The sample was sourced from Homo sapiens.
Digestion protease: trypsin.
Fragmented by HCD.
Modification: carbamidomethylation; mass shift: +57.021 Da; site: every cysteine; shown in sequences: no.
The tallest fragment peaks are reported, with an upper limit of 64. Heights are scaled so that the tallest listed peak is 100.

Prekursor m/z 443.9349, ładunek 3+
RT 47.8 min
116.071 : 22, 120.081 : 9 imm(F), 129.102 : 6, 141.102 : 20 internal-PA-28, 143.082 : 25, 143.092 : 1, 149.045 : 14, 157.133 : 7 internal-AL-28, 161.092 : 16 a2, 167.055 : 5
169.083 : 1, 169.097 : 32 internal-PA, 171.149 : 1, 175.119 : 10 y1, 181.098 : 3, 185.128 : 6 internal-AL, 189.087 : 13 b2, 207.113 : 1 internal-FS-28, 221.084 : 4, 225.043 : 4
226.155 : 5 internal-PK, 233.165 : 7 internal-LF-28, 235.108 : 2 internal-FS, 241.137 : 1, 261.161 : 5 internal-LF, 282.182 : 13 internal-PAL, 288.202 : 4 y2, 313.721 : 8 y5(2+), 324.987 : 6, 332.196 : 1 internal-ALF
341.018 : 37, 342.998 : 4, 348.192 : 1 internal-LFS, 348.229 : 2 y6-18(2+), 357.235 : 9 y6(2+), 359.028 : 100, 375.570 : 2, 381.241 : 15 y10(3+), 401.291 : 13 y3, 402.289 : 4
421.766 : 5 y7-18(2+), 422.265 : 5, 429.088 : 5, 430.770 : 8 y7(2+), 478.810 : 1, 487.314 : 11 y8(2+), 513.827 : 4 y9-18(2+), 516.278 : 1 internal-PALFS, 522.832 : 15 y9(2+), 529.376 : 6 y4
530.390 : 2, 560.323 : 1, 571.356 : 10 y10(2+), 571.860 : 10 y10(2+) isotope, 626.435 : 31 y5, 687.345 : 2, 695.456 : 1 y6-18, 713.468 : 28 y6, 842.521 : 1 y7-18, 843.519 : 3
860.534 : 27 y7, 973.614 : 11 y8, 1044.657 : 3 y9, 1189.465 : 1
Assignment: STPALFSPKLLR
Reliability: 0.99
PTMs: none | Precursor mass error: +0.9 ppm | Cleavages seen: 10 of 11 | From protein: Apoptosis facilitator Bcl-2-like protein 14 (BCL2L14, Q9BZR8) | Residues: 38-49 | Stretches of unproven order: S1-T2